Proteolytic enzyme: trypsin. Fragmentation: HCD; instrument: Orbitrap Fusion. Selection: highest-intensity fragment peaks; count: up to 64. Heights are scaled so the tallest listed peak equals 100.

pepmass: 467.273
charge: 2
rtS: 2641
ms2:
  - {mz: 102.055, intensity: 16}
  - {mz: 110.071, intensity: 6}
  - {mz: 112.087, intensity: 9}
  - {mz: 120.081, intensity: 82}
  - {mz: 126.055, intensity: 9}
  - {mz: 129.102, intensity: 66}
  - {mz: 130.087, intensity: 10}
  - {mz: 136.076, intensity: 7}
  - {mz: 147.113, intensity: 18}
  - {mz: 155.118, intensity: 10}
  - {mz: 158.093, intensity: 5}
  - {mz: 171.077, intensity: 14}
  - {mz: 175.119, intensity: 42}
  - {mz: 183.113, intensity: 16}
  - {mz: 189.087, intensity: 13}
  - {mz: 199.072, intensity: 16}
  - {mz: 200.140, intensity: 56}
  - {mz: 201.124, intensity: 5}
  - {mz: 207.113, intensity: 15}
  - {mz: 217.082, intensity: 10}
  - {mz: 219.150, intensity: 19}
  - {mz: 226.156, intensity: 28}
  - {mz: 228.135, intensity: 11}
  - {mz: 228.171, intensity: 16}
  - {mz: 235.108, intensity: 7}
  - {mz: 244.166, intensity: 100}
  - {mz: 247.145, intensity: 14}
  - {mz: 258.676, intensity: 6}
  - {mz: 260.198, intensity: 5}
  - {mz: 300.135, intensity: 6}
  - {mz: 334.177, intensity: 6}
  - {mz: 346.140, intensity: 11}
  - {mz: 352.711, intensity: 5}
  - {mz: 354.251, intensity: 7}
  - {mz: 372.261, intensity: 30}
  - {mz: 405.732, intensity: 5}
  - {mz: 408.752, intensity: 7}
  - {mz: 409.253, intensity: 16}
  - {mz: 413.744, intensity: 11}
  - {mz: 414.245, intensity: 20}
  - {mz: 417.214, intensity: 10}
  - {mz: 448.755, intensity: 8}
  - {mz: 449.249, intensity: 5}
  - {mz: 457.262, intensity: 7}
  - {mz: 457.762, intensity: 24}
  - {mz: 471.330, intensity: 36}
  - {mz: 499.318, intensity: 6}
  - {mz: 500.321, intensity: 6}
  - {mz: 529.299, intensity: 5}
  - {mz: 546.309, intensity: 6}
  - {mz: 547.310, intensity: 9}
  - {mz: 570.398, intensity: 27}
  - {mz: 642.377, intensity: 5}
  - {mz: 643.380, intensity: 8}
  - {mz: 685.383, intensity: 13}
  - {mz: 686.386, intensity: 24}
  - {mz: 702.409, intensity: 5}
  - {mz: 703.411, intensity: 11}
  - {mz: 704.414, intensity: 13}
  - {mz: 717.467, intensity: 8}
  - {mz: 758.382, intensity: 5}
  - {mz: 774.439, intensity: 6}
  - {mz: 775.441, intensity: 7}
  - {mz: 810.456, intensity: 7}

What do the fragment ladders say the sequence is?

The 2+ precursor ion, m/z 467.273, has neutral mass 932.531 Da.

Here is the y series, read from the C-terminus and starting from water plus a proton (19.018):
y1 147.113: +128.095 = K
y2 244.166: +97.053 = P
y3 372.261: +128.095 = K
y4 471.330: +99.069 = V
y5 570.398: +99.068 = V
y6 717.467: +147.069 = F
Going from the last y ion to the whole peptide (MH+): 216.07 = a gap consistent with D + T, or E + S

That gives [216.07 Da]FVVKPK; these steps do not settle the rest.

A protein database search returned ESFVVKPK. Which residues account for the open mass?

216.07 = ES (calculated 216.075)
Its calculated mass is 932.533 Da, and the precursor gives 932.531.

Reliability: 99%
Peak assignments:
- 102.055: a1
- 120.081: imm. F
- 129.102: y1-18
- 130.087: y1-17
- 147.113: y1
- 189.087: a2
- 199.072: b2-18
- 217.082: b2
- 226.156: y2-18
- 244.166: y2
- 334.177: SFV internal
- 346.140: b3-18
- 354.251: y3-18
- 372.261: y3
- 471.330: y4
- 570.398: y5
- 717.467: y6